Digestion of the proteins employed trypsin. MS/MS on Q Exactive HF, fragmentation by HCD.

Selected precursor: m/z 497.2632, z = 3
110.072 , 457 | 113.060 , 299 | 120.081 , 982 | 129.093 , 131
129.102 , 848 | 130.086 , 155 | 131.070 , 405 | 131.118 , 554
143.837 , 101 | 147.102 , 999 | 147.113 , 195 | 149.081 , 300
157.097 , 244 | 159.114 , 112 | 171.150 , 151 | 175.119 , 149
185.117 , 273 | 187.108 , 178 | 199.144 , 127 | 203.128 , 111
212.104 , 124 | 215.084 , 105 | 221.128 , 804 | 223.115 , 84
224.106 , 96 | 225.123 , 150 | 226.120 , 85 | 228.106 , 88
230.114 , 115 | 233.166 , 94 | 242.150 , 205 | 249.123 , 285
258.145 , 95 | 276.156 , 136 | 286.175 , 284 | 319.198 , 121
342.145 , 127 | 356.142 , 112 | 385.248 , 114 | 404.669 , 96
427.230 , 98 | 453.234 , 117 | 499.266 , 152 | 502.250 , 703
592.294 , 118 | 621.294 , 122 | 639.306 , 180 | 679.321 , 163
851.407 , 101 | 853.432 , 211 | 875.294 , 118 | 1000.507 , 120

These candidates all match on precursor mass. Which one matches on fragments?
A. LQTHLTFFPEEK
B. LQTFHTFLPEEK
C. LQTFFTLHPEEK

Choice C, LQTFFTLHPEEK. A count of matched b and y ions gives 4 for A, 5 for B and 8 for C.

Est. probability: 99%
Annotation:
| m/z | ion |
|---|---|
| 110.072 | immonium H |
| 120.081 | immonium F |
| 129.102 | y1-H2O |
| 130.086 | y1-NH3 |
| 147.113 | y1 |
| 225.123 | b2-NH3 |
| 242.150 | b2 |
| 258.145 | y2-H2O |
| 276.156 | y2 |
| 356.142 | int. PEE |
| 427.230 | y7++ |
| 499.266 | int. FTLH |
| 502.250 | y4 |
| 621.294 | y5-H2O |
| 639.306 | y5 |
| 853.432 | y7 |
| 1000.507 | y8 |